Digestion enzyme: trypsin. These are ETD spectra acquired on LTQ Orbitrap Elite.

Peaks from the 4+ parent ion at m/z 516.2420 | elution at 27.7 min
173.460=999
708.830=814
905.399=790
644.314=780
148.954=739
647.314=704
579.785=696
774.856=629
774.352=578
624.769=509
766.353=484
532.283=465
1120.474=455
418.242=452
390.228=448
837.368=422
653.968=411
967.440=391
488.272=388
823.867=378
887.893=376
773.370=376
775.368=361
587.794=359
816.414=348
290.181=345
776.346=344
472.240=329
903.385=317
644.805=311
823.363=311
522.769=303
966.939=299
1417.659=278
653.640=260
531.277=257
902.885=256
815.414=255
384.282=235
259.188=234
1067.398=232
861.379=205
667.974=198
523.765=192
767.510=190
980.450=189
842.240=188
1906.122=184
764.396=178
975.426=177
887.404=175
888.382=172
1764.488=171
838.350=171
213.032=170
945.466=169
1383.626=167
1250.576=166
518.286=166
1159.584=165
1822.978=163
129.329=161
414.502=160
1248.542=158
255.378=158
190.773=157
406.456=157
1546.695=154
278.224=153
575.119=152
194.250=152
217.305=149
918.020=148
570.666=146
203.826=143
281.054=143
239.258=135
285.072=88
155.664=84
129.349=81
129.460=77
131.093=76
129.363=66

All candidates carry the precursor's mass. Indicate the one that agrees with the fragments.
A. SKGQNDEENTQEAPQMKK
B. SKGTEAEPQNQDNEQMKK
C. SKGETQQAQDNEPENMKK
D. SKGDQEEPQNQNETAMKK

It is A, SKGQNDEENTQEAPQMKK.

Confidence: 0.99
Peak identities: z1+ = 131.09, z2+ = 259.19, c3+ = 290.18, z3+ = 390.23, c4+ = 418.24, z8++ = 472.24, z4+ = 518.29, z9++ = 522.77, c5-H+ = 531.28, c5+ = 532.28, z10++ = 579.79, c11++ = 624.77, z11++ = 644.31, c6+ = 647.31, z17+++ = 653.64, z12++ = 708.83, z13++ = 766.35, c7+ = 776.35, z7+ = 815.41, z14++ = 823.36, z14++ 13C = 823.87, c15++ = 837.37, z15++ = 887.40, c16++ = 902.89, c16++ 13C = 903.39, c8+ = 905.40, c17++ = 966.94, c17++ 13C = 967.44, c10+ = 1120.47, c11+ = 1248.54, z12+H+ = 1417.66